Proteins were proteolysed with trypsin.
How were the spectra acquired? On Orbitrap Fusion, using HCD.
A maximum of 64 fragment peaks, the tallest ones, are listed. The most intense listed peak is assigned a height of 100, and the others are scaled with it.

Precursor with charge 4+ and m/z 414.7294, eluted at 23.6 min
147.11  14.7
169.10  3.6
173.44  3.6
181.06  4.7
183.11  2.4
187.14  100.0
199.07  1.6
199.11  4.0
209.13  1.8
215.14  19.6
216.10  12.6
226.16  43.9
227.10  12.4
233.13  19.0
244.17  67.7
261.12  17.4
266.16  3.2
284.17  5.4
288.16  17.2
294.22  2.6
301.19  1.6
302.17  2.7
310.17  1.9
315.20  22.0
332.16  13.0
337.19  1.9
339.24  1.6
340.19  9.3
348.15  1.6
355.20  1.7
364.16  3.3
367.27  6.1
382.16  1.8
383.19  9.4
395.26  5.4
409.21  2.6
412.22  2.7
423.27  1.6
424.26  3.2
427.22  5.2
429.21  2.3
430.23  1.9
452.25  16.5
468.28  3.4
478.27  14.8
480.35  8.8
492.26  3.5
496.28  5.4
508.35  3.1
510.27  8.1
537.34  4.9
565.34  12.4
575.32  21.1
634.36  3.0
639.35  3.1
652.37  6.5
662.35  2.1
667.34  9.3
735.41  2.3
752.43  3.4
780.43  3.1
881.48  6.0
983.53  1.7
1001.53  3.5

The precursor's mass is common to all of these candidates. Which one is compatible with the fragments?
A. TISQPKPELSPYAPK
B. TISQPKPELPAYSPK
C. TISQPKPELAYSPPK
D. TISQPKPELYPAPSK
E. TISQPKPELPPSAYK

A = TISQPKPELSPYAPK.

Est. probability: 99%
Marked peaks: 147.11 (y1), 169.10 (int. AP), 187.14 (a2), 199.11 (int. PE-CO), 215.14 (b2), 216.10 (int. SQ), 226.16 (y2-H2O), 227.10 (int. PE), 233.13 (int. PY-CO), 244.17 (y2), 261.12 (int. PY), 288.16 (y5²⁺), 302.17 (b3), 315.20 (y3), 332.16 (int. PYA), 337.19 (int. KPE-H2O), 340.19 (int. PEL), 348.15 (int. SPY), 355.20 (int. KPE), 412.22 (b4-H2O), 427.22 (int. PELS), 429.21 (int. PYAP), 430.23 (b4), 452.25 (y12³⁺), 468.28 (int. KPEL), 478.27 (y4), 565.34 (int. PKPEL), 575.32 (y5), 652.37 (int. PKPELS), 662.35 (y6), 752.43 (b7), 881.48 (b8), 983.53 (y9-H2O), 1001.53 (y9)